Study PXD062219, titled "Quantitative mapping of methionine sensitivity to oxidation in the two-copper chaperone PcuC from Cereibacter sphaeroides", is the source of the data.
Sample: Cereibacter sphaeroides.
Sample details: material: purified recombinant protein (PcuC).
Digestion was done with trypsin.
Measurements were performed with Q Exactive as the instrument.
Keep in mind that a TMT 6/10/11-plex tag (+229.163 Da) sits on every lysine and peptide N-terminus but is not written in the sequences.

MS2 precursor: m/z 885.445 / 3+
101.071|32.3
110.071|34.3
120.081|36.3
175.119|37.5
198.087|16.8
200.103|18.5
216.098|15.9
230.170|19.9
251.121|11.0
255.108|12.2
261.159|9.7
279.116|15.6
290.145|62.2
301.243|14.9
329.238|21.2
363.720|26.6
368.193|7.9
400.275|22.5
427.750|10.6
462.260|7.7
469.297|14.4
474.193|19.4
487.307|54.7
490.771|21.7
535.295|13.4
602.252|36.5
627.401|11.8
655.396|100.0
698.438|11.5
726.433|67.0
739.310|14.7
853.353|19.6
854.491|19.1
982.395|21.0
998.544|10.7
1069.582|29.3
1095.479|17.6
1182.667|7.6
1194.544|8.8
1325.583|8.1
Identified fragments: imm(Q) 101.071 | imm(H) 110.071 | imm(F) 120.081 | y1 175.119 | internal-GAS[-18.0106] 198.087 | internal-AQ 200.103 | internal-QS 216.098 | whole tag 230.170 | internal-FM-CO 251.121 | internal-IF 261.159 | internal-FM 279.116 | y2 290.145 | a1 301.243 | b1 329.238 | internal-PAAQ 368.193 | b2 400.275 | b3-H2O 469.297 | y4 474.193 | b3 487.307 | y6 602.252 | a5 627.401 | b5 655.396 | a6 698.438 | b6 726.433 | y7 739.310 | y8 853.353 | b7 854.491 | y9 982.395 | b9 998.544 | b10 1069.582 | y10 1095.479 | b11 1182.667 | y11 1194.544 | y12 1325.583
Proposed peptides:
1. VASPAAQSGAIFMVIENHGAS[-18.0106]DDR [0.50]
2. VASPAAQSGAIFMVIENHGASD[-18.0106]DR [0.40]
From protein: Copper chaperone PCu(A)C (D1114_16400, A0AAX1UHT2)
Taxon: Cereibacter sphaeroides
Observed mass: 2653.313 Da